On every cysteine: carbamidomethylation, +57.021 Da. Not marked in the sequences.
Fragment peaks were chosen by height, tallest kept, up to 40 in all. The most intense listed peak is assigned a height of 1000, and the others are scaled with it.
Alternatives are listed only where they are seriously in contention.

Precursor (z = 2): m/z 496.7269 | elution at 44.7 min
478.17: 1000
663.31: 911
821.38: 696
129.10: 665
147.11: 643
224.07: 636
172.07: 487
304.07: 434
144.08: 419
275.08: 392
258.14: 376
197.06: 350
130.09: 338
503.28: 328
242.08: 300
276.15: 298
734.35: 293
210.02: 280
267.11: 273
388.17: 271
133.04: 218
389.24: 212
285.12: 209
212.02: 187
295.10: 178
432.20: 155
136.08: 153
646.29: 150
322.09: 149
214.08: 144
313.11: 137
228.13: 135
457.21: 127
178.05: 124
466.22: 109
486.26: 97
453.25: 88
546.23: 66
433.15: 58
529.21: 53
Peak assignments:
147.11,y1
276.15,y2
389.24,y3
503.28,y4
663.31,y5
734.35,y6
821.38,y7
172.07,b1
129.10,y1-H2O
130.09,y1-NH3
258.14,y2-H2O
486.26,y4-NH3
646.29,y5-NH3
242.08,b2-NH3
313.11,b3-NH3
144.08,a1
228.13,int(NL)
275.08,int(CN)
388.17,int(CNL)
433.15,int(SACN)
133.04,imm C(cam)
Putative peptide: (+43.01)-QSACNLEK (85%)
Molecular formula: C38H65N13O16S; Calculated monoisotopic mass: 991.4393 Da; Matched intensity: 61%; Bonds covered: 7 of 7; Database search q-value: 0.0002; Protein match: Myosin-9 (MYH9, P35579); Species: Homo sapiens; Residues the ladder does not order: none

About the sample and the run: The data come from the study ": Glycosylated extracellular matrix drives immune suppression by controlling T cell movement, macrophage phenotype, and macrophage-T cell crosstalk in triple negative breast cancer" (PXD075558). Species: Homo sapiens. The proteins underwent trypsin digestion. For these measurements the instrument was Q Exactive.